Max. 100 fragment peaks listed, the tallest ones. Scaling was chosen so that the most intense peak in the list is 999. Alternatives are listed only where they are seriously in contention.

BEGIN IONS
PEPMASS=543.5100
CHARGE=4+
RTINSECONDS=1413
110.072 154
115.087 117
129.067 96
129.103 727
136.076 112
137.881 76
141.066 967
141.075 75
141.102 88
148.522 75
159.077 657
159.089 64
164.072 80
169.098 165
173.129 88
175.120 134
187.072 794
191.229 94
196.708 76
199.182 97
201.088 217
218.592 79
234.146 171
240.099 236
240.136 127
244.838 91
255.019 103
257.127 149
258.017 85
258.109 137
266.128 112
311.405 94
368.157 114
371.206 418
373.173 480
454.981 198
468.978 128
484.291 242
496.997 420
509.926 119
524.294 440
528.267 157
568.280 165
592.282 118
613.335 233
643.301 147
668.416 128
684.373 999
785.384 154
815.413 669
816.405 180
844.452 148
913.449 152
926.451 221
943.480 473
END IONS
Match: ADAEKAQEQ[+0.9840]QQQMAELHSK (30%) or ADAEKAQ[+0.9840]EQQQQMAELHSK (30%) or ADAEKAQEQQ[+0.9840]QQMAELHSK (20%) or ADAEKAQEQQQ[+0.9840]QMAELHSK (10%)
Positional isomers that this scan does not fully resolve.
Protein's organism: Homo sapiens
Explained peaks for the leading candidate: {"y2": 234.146, "y3": 371.206, "y4": 484.291, "y5": 613.335, "y6": 684.373, "y7": 815.413, "y8": 943.480, "y17^4": 496.997, "b2": 187.072, "b3": 258.109, "y1-18": 129.103, "y8-17": 926.451, "b3-18": 240.099, "b6-18": 568.280, "a2": 159.077, "internal AE": 201.088, "internal QQ": 257.127, "immonium H": 110.072}

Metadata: Sampled organism(s): Homo sapiens. Digestion enzyme: trypsin. Precursor fragmentation: HCD.